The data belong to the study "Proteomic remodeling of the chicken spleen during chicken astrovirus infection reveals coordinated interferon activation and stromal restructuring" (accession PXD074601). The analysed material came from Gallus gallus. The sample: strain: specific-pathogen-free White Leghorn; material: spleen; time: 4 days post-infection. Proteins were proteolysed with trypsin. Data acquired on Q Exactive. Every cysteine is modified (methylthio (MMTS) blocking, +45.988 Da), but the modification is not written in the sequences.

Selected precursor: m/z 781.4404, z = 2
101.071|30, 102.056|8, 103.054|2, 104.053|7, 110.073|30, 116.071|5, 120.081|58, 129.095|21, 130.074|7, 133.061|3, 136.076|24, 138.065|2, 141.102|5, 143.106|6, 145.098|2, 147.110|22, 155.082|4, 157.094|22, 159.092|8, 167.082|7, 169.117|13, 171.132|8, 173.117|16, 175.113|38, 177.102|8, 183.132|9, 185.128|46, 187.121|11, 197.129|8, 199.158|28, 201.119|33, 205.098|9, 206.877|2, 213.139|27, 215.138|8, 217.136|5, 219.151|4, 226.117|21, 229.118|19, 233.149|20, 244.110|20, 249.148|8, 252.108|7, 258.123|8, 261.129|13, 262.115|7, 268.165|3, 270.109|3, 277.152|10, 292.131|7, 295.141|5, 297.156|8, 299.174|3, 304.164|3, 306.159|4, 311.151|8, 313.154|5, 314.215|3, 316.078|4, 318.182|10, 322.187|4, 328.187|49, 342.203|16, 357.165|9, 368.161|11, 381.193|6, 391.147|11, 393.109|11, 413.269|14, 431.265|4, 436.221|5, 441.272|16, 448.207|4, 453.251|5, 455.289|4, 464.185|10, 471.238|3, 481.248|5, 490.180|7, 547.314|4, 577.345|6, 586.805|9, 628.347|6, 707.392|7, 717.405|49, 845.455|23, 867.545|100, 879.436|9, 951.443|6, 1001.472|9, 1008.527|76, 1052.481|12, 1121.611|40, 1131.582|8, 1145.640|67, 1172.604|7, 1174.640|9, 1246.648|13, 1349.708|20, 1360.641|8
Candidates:
1. VLDIIYQPQAVFR (almost certain, 99%)
Mods: none | Precursor mass error: -0.1 ppm | Bonds covered: 6 of 12 | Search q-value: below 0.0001 | Order not fixed by the main ion series: V1-L2, Q7-V11, F12-R13
Peaks accounted for: 322.19: y(2) | 845.46: y(7) | 1008.53: y(8) | 1121.61: y(9) | 1349.71: y(11) | 328.19: b(3) | 441.27: b(4) | 297.16: int PQA | 318.18: int AVF | 342.20: int LDI | 455.29: int LDII | 101.07: imm. Q | 120.08: imm. F | 136.08: imm. Y